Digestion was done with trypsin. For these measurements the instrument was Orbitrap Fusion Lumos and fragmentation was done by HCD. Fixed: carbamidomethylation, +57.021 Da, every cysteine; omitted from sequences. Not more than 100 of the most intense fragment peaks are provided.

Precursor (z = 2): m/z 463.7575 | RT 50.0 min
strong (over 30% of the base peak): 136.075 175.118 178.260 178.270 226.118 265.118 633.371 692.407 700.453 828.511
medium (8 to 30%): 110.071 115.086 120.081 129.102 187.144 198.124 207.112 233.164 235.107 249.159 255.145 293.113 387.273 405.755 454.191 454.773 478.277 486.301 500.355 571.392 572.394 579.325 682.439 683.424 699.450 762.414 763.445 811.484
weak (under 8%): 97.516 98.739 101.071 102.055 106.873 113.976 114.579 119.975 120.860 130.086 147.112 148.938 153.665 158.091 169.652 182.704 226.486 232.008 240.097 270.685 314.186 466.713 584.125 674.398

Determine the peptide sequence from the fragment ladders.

Converting the precursor at m/z 463.7575 (2+) to neutral mass gives 925.500 Da.

The y ions, taken from the C-terminus, build up from water plus a proton (19.018):
y1 175.118: +156.100 = R
y? 478.277: +303.159 = a gap that may be F + R (this step gives no order)
y? 579.325: +101.048 = T
y? 692.407: +113.082 = L/I
y? 763.445: +71.038 = A
From the last y ion to the intact peptide (MH+): 163.06 = Y

These singly charged ions give only part of the sequence: YALT<303.159>R. I and L are not distinguished.

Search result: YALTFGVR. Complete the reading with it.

303.159 Da is FGV, whose residues add up to 303.158.
The whole peptide comes to 925.502 Da, against 925.500 measured.

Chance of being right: 99%
Fragment annotation:
136.075	imm(Y)
692.407	y6
175.118	y1
207.112	a2
763.445	y7
120.081	imm(F)
579.325	y5
235.107	b2
478.277	y4
674.398	y6-H2O
158.091	y1-NH3